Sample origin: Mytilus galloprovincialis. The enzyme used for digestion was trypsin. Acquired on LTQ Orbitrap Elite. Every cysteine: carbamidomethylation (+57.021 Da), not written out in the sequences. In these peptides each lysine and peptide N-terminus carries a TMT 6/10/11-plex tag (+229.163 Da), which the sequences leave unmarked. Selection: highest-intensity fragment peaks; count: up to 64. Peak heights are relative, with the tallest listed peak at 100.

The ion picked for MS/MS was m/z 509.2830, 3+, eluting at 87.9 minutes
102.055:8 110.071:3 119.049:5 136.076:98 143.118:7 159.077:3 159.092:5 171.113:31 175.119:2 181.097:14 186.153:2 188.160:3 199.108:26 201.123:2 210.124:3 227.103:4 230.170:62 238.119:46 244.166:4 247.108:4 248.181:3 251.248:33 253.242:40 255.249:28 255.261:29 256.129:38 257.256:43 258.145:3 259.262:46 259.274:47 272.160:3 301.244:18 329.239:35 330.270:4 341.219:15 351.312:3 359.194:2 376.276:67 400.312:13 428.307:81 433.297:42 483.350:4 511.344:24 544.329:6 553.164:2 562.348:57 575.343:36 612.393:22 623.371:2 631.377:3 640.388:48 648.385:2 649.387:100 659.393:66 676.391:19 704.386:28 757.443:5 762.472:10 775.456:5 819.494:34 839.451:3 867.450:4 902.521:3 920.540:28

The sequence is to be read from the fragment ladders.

The precursor at m/z 509.2830, charge 3+, has a neutral mass of 1524.827 Da.

Reading from the C-terminal end, the y series starts at water plus a proton (19.018):
y1 376.276: +357.258 = K(+229.16)
y2 433.297: +57.021 = G
y4 659.393: +226.096 = perhaps E + P (order unknown)
Final y -> MH+: 866.44 = a gap, left open

b series, N-terminal end first, starting from the mass of a proton (1.007):
b1 329.239: +328.232 = V with the terminal +229.16
b2 428.307: +99.068 = V
b3 575.343: +147.036 = M(+15.99)
b4 704.386: +129.043 = E
b5 867.450: +163.064 = Y

Sequence with mass gaps: VVM[Oxidation]EY[226.096]GK.

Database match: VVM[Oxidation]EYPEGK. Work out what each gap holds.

PE weighs 226.095, for the gap of 226.096.
Its calculated mass is 1524.826 Da, and the precursor gives 1524.827.

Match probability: 99%
Assignments: imm(E) (102.055) | imm(Y) (136.076) | intact tag (230.170) | a1 (301.244) | b1 (329.239) | y1 (376.276) | a2 (400.312) | b2 (428.307) | y2 (433.297) | b3-CH4SO (511.344) | y3-H2O (544.329) | b3 (575.343) | b4-CH4SO (640.388) | y4 (659.393) | a4 (676.391) | b4 (704.386) | a5 (839.451) | b5 (867.450)